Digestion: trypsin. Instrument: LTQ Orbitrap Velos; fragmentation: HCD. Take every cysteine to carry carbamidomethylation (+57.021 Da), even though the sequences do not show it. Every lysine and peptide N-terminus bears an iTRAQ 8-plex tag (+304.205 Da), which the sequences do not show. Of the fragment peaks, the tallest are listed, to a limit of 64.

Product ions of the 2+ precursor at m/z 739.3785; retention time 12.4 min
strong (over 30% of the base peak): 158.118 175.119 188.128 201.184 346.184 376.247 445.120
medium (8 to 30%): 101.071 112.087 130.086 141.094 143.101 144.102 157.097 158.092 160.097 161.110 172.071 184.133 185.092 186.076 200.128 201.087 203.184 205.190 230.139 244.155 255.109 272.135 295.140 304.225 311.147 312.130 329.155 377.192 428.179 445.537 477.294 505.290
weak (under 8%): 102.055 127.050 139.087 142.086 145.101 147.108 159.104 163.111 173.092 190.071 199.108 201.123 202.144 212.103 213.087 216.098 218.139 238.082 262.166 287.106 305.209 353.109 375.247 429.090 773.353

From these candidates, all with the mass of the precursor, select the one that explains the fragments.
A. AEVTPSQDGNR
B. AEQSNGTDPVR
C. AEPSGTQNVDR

A, which is AEVTPSQDGNR. The b and y ion matches total 6 for A, 3 for B and 3 for C.

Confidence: 0.99
Identified fragments: 175.119 y(1), 346.184 y(3), 295.140 y(5)++, 773.353 y(7), 376.247 b(1), 505.290 b(2), 158.092 y(1)-NH3, 272.135 y(2)-NH3, 329.155 y(3)-NH3, 477.294 a(2), 428.179 PSQD internal, 101.071 Imm-Q, 102.055 Imm-E, 112.087 Imm-R-NH3, 305.209 cleaved tag